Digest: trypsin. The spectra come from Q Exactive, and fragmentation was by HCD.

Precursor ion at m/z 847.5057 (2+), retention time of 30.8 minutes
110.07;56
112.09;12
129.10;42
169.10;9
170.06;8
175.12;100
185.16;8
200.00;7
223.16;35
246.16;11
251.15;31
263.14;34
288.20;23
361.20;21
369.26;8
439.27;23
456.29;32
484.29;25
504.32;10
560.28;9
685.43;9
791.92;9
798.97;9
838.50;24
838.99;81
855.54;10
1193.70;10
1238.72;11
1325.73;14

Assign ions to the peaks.
112.09 (imm R-NH3); 169.10 (internal PA); 175.12 (y1+); 185.16 (a2+); 288.20 (y2+); 369.26 (b3+); 439.27 (y4-NH3+); 456.29 (y4+); 484.29 (b4+); 685.43 (y6+); 838.50 (prec-H2O++); 838.99 (prec-NH3++); 855.54 (y8+); 1193.70 (y11-NH3+); 1238.72 (b11+)

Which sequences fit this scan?
VLRDNIQGITKPAIR
Match confidence: very strong, 99%

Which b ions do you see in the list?
b3, b4 and b11.

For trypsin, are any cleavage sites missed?
n = 1; after R3.